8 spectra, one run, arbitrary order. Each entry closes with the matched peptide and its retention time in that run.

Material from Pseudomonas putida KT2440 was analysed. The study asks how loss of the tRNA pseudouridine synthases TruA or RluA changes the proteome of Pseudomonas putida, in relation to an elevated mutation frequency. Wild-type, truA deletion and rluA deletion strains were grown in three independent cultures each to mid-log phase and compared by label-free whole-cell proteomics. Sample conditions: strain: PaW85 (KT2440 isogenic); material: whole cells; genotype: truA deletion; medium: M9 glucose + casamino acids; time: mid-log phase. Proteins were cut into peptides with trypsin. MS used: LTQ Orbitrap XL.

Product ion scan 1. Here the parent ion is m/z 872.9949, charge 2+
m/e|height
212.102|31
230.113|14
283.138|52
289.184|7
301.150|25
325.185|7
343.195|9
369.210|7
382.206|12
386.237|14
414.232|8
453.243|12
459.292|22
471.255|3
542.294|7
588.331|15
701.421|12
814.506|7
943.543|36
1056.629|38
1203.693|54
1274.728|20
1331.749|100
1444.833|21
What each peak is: 289.184 (y3); 459.292 (y5); 588.331 (y6); 701.421 (y7); 814.506 (y8); 943.543 (y9); 1056.629 (y10); 1203.693 (y11); 1274.728 (y12); 1331.749 (y13); 1444.833 (y14); 230.113 (b3); 301.150 (b4); 414.232 (b5); 471.255 (b6); 542.294 (b7); 212.102 (b3-H2O); 283.138 (b4-H2O); 453.243 (b6-H2O); 386.237 (a5); 343.195 (internal-ASAL)
Best candidate: AASALGAFIELIEGLAAK (prob. 0.99)
Retention time: 259.2 min

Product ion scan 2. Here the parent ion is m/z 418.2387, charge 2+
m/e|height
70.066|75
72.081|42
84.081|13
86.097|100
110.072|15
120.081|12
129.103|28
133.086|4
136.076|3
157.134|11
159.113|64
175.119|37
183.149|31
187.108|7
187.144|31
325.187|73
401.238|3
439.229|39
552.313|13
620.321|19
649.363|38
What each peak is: 175.119 (y1); 439.229 (y3); 552.313 (y4); 649.363 (y5); 325.187 (y5^2); 187.108 (b2); 159.113 (a2); 70.066 (immonium P); 72.081 (immonium V); 86.097 (immonium L/I); 136.076 (immonium Y)
Best candidate: SVPITYR (prob. 0.95)
Retention time: 68.4 min

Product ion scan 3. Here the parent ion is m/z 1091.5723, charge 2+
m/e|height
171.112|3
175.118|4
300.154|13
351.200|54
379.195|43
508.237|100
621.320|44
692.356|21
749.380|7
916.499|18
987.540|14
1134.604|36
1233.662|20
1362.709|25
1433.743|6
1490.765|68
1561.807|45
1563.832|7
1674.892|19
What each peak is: 175.118 (y1); 916.499 (y8); 987.540 (y9); 1134.604 (y10); 1233.662 (y11); 1362.709 (y12); 1433.743 (y13); 1490.765 (y14); 1561.807 (y15); 1674.892 (y16); 379.195 (b4); 508.237 (b5); 621.320 (b6); 692.356 (b7); 749.380 (b8); 351.200 (a4); 171.112 (internal-GL); 300.154 (internal-GLE)
Best candidate: [Gln->pyro-Glu]-QPGLELAGAEVFASLEEALVR (prob. 0.99)
Retention time: 259.5 min

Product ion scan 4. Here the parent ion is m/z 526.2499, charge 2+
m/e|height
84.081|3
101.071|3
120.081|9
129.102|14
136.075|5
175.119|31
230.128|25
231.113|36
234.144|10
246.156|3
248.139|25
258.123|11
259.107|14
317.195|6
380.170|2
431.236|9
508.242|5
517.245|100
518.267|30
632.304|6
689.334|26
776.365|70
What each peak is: 175.119 (y1); 246.156 (y2); 317.195 (y3); 431.236 (y4); 518.267 (y5); 632.304 (y6); 689.334 (y7); 776.365 (y8); 380.170 (y8-NH3^2); 258.123 (b2-H2O); 259.107 (b2-NH3); 101.071 (a1); 248.139 (a2); 517.245 (precursor-H2O^2); 120.081 (immonium F)
Best candidate: QFSGNSNAAR (prob. 0.99)
Retention time: 30.7 min

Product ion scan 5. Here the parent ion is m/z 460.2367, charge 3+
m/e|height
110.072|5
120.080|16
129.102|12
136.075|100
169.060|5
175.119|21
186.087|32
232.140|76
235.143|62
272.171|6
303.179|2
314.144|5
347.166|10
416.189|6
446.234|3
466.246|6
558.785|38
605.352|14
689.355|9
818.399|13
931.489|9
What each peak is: 175.119 (y1); 232.140 (y2); 347.166 (y3); 446.234 (y4); 689.355 (y6); 818.399 (y7); 931.489 (y8); 466.246 (y8^2); 558.785 (y10^2); 235.143 (a2); 186.087 (internal-GQ); 136.075 (immonium Y)
Best candidate: YVGQLEDKVDGR (prob. 0.99)
Retention time: 75.8 min

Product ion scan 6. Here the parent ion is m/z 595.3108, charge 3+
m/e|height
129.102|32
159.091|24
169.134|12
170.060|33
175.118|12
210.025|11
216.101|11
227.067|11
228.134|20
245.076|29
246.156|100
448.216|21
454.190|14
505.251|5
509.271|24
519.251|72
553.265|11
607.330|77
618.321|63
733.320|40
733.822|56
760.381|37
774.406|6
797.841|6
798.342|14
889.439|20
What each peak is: 175.118 (y1); 246.156 (y2); 448.216 (y4); 519.251 (y5); 618.321 (y6); 774.406 (y8); 889.439 (y9); 509.271 (y10^2); 607.330 (y12^2); 245.076 (b2); 216.101 (y4-NH3^2); 227.067 (b2-H2O); 454.190 (b4-H2O); 553.265 (b5-H2O); 228.134 (internal-LN)
Best candidate: EDLNVPVKDGVVASDAR (prob. 0.99)
Retention time: 100.3 min

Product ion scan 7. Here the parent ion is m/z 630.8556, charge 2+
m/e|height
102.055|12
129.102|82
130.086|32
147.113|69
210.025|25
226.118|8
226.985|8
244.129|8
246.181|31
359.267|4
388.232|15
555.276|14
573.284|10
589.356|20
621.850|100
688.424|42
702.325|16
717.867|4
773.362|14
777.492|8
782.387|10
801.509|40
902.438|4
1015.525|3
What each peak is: 147.113 (y1); 246.181 (y2); 359.267 (y3); 589.356 (y5); 688.424 (y6); 801.509 (y7); 573.284 (b5); 902.438 (b8); 1015.525 (b9); 129.102 (y1-H2O); 130.086 (y1-NH3); 555.276 (b5-H2O); 102.055 (a1); 621.850 (precursor-H2O^2); 244.129 (internal-DK)
Best candidate: ESDKLVTELVK (prob. 0.95)
Retention time: 110.9 min

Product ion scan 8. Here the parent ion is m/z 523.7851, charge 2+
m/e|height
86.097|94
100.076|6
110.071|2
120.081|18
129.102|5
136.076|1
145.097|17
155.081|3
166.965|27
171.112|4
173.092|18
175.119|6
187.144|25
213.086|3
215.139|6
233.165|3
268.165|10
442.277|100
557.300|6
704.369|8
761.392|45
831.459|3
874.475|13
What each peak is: 175.119 (y1); 442.277 (y4); 557.300 (y5); 704.369 (y6); 761.392 (y7); 874.475 (y8); 173.092 (b2); 155.081 (b2-H2O); 268.165 (b3-H2O); 145.097 (a2); 171.112 (internal-LG); 187.144 (internal-TL-CO); 213.086 (internal-DP); 215.139 (internal-TL); 86.097 (immonium L/I); 120.081 (immonium F)
Best candidate: ATLGFDPGLR (prob. 0.99)
Retention time: 133.1 min